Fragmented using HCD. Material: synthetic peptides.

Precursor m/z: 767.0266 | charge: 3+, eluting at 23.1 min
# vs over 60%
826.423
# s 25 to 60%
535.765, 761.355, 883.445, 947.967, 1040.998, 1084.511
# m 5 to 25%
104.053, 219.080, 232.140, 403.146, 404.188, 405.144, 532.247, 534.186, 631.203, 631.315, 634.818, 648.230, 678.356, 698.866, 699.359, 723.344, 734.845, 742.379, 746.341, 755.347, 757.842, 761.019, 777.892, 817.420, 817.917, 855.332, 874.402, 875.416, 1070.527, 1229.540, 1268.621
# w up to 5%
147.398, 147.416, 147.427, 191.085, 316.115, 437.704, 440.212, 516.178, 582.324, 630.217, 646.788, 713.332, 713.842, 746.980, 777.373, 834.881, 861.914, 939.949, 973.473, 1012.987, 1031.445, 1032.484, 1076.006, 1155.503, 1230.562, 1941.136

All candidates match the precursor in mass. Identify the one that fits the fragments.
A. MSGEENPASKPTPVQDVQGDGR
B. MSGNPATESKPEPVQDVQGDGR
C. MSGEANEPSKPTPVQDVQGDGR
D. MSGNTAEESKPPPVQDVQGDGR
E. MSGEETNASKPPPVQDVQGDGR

Answer: A
Matched fragment ions of the b and y series: 29 for A, 17 for B, 24 for C, 17 for D and 21 for E.

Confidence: high
Interpreted peaks: 104.053 [Imm-M], 191.085 [a2], 219.080 [b2], 232.140 [y2], 316.115 [internal GEE], 403.146 [internal SGEE], 404.188 [y4], 405.144 [b4], 437.704 [y8++], 440.212 [internal PVQD], 516.178 [b5-H2O], 532.247 [y5], 534.186 [b5], 535.765 [y10++], 582.324 [internal PASKPT], 630.217 [b6-H2O], 631.203 [b6-NH3], 631.315 [y6], 634.818 [y12++], 648.230 [b6], 698.866 [y13++], 713.332 [b14++], 723.344 [y21+++], 742.379 [y14++], 746.341 [y7], 761.019 [precursor-H2O+++], 761.355 [precursor-NH3+++], 777.373 [b15++], 777.892 [y15++], 817.420 [y16-H2O++], 817.917 [y16-NH3++], 826.423 [y16++], 834.881 [b16++], 874.402 [y8], 875.416 [b17-H2O++], 883.445 [y17++], 947.967 [y18++], 973.473 [y9], 1031.445 [b10], 1032.484 [y20-NH3++], 1040.998 [y20++], 1070.527 [y10], 1076.006 [y21-NH3++], 1084.511 [y21++], 1229.540 [b12], 1268.621 [y12]